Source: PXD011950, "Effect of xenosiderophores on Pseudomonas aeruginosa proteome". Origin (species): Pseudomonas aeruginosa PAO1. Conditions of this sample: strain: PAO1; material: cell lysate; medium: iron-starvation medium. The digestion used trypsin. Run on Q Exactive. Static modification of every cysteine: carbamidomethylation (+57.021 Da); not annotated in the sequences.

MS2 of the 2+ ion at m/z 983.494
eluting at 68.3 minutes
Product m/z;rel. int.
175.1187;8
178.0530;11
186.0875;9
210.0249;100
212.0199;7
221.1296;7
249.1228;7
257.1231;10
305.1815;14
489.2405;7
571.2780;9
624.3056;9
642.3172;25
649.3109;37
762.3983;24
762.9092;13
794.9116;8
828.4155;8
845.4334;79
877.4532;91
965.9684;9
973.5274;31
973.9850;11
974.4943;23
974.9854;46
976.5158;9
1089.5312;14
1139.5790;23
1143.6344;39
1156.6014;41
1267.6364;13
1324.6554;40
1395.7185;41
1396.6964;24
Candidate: NAAADKAGQYVPYKGEQR (0.99)
Chemical formula: C85H132N26O28
Intensity explained: 42%
Backbone bonds with an ion: 11 of 17
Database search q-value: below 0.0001
Source protein: phosphoribosylglycinamide formyltransferase 1 (pvdF, Q9I184)
Measured neutral mass: 1964.973 Da
Ion assignments:
175.1187 y1
186.0875 b2
257.1231 b3
489.2405 y4
571.2780 b6
624.3056 b7-H2O
642.3172 b7
762.3983 y13++
877.4532 y7
974.4943 prec-H2O++
974.9854 prec-NH3++
976.5158 y8
1089.5312 b11
1139.5790 y9
1267.6364 y10
1324.6554 y11